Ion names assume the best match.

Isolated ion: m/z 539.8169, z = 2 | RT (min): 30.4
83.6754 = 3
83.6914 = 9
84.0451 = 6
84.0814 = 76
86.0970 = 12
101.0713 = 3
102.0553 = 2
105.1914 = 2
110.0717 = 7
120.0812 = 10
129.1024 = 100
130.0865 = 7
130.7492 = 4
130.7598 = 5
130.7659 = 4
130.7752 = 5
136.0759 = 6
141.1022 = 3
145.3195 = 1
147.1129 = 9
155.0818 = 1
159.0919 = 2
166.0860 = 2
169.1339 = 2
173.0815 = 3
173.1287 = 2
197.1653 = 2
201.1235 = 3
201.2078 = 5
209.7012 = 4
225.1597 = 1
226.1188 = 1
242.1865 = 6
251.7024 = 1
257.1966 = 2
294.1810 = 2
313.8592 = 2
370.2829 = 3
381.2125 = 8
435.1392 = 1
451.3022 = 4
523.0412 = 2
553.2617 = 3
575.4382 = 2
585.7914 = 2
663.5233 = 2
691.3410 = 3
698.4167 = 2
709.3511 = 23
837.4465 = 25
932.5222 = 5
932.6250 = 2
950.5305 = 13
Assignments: 147.1129 y1 +K; 294.1810 y2 +F; 381.2125 y3 +S; 553.2617 y5 +GD; 709.3511 y7 +GV; 837.4465 y8 +K; 950.5305 y9 +L; 242.1865 b2 +KL; 370.2829 b3 +K; 698.4167 b7; 932.5222 b9 +SF; 129.1024 y1-H2O; 130.0865 y1-NH3; 691.3410 y7-H2O; 225.1597 b2-NH3; 84.0814 Imm-K-NH3; 86.0970 Imm-L/I; 120.0812 Imm-F
Likeliest peptide: KLKGVGDSFK
Confidence: almost certain, 99%
Modified residues: none; Molecular formula: C49H83N13O14; Mass error: +0.9 ppm; Explained intensity: 75%; Bonds covered: 7 of 9; Organism: Homo sapiens; Order not fixed by the main ion series: G4-V5, G6-D7

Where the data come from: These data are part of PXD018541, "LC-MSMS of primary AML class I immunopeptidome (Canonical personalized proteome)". The sample was sourced from Homo sapiens. The sample: material: leukemic blasts; clinical group: acute myeloid leukemia; extract: MHC class I peptides. Proteolytic digestion was not part of the sample preparation. Data were collected on Q Exactive HF.